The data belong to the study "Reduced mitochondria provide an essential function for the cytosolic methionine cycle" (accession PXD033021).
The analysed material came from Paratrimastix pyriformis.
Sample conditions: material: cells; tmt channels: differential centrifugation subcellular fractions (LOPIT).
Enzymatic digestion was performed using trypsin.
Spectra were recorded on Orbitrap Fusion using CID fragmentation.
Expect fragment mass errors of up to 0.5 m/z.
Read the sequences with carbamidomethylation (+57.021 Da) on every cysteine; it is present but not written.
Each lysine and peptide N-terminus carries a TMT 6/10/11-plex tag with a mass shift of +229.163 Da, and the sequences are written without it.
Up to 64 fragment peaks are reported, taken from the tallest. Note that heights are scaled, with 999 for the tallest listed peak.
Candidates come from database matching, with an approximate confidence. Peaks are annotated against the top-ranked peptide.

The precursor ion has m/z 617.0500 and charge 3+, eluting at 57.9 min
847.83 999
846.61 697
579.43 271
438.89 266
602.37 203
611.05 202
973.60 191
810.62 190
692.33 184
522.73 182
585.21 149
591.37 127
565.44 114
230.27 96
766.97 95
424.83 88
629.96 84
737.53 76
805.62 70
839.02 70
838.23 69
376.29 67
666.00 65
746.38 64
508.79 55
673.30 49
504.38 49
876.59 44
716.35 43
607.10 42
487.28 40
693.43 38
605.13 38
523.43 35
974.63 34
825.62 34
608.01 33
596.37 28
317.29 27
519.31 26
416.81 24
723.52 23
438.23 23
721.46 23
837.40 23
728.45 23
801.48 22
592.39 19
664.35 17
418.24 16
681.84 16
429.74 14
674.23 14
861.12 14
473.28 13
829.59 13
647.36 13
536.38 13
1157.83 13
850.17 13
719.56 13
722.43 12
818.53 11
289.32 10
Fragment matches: 317.29 = b1+ | 376.29 = y1+ | 418.24 = b2+ | 438.89 = y6++ or b4++ | 504.38 = y2+ | 519.31 = b3+ | 522.73 = b6++ | 579.43 = b7++ | 591.37 = y3+ | 592.39 = y3+ isotope | 611.05 = p-H2O+++ | 629.96 = b8++ | 666.00 = y8++ | 692.33 = y4+ | 693.43 = y4+ isotope | 728.45 = b10-H2O++ | 737.53 = b10++ | 766.97 = y10++ | 805.62 = y5+ | 973.60 = y7+ or b5+ | 1157.83 = b7+
Top hit: STTKPALTSQK
ID confidence: very high
Mods: only the fixed ones
Chemical formula: C73[13C]12H148N17[15N]3O24
Theoretical neutral mass: 1848.1289 Da
Intensity explained: 37%
Bond coverage: 8 of 10
Protein: Alpha-actinin A (PAPYR_10900, A0ABQ8U4V7)
Residues: 299-309
Taxon: Paratrimastix pyriformis